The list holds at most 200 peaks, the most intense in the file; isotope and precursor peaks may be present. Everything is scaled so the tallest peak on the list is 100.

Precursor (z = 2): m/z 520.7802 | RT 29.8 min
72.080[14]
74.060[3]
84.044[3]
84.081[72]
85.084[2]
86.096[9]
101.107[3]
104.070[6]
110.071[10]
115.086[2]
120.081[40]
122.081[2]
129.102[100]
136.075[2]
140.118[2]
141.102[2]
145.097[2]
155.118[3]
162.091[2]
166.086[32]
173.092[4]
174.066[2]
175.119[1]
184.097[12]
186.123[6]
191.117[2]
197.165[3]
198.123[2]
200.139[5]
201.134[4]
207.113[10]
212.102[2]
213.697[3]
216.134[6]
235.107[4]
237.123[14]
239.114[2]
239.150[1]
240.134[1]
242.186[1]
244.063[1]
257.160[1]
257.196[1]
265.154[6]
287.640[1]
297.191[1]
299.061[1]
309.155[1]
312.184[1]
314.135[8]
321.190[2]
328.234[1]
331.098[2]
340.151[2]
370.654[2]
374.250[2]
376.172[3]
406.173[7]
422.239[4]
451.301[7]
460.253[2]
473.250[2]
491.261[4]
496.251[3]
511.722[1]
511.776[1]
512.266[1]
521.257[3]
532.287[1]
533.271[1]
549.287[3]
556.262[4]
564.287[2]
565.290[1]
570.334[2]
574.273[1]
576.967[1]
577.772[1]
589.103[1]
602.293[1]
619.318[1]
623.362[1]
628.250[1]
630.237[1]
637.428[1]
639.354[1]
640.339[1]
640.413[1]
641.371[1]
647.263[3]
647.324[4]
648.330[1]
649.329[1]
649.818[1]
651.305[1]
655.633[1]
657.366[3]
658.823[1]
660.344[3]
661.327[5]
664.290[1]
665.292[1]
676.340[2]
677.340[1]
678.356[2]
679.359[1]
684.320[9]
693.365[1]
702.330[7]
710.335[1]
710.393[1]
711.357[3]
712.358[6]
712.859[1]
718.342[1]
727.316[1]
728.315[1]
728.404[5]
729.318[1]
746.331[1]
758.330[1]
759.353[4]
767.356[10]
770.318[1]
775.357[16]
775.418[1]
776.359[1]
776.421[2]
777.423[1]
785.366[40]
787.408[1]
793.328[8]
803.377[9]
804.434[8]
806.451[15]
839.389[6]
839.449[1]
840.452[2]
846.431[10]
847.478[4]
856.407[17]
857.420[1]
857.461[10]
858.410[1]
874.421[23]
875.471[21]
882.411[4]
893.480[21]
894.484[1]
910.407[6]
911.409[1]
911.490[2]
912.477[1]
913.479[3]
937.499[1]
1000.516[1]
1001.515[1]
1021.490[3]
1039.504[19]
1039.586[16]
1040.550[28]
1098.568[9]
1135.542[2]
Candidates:
1. FSKQQGKAF | almost certain, 99%
PTMs: none; Molecular formula: C48H73N13O13; Calculated monoisotopic mass: 1039.5451 Da; Error: +0.7 ppm; Cleavages seen: 8 of 8; Source protein: Serine/threonine-protein kinase N1 (PKN1, Q16512); Taxon: Homo sapiens; Stretches of unproven order: none
Interpreted peaks: y1+ (166.086); y2+ (237.123); y4+ (422.239); y6+ (678.356); y7+ (806.451); y8+ (893.480); b2+ (235.107); b4+ (491.261); b5+ (619.318); b6+ (676.340); b7+ (804.434); b8+ (875.471); y5-NH3+ (533.271); y6-NH3+ (661.327); b4-H2O+ (473.250); b5-NH3+ (602.293); b7-NH3+ (787.408); b8-H2O+ (857.461); a2+ (207.113); a8+ (847.478); precursor-H2O++ (511.776); precursor-NH3++ (512.266); precursor+ (1040.550); internal-GKA (257.160); imm(Q-NH3) (84.044); imm(K-NH3) (84.081); imm(K) (101.107); imm(F) (120.081); imm(K-NH3) isotope (85.084); b6+ isotope (677.340); y6+ isotope (679.359); y8+ isotope (894.484)

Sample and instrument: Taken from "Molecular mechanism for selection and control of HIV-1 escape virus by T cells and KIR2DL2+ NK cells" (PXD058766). Organisms in this study: Homo sapiens and Human immunodeficiency virus 1. The peptides were not produced by a protease digestion step. Tandem mass spectra were obtained on Q Exactive HF.